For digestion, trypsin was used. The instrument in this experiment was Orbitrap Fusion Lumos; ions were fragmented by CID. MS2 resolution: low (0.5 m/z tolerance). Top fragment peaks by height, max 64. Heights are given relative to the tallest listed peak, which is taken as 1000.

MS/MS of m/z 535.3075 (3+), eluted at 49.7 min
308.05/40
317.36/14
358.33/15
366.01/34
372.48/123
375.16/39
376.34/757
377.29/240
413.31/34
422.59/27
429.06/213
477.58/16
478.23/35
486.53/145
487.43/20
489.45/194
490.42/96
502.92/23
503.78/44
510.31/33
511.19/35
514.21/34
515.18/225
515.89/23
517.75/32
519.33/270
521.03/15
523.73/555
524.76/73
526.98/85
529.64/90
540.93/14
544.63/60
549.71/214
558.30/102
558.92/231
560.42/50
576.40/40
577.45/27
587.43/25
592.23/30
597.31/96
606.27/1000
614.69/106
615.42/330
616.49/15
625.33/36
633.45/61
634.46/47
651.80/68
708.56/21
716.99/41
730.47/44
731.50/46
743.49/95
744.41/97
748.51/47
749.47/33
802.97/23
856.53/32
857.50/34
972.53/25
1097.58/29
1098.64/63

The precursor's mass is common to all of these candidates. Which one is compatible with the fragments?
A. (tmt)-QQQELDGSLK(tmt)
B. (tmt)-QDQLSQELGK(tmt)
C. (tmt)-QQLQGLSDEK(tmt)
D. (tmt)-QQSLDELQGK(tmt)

It's A: (tmt)-QQQELDGSLK(tmt). Number of matched b and y ions: 12 for A, 2 for B, 4 for C and 4 for D.

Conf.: 99%
Fragment ions: [(372.48, "b4 2+"), (376.34, "y1"), (377.29, "y1 iso1"), (429.06, "b5 2+"), (486.53, "b6 2+"), (489.45, "y2"), (515.18, "b7 2+"), (529.64, "prec-H2O 3+"), (558.30, "b8 2+"), (576.40, "y3"), (597.31, "b3-NH3"), (606.27, "b9-H2O 2+"), (633.45, "y4"), (730.47, "y5-H2O"), (731.50, "y5-NH3"), (743.49, "b4"), (748.51, "y5"), (856.53, "b5"), (1097.58, "b8-H2O"), (1098.64, "b8-NH3")]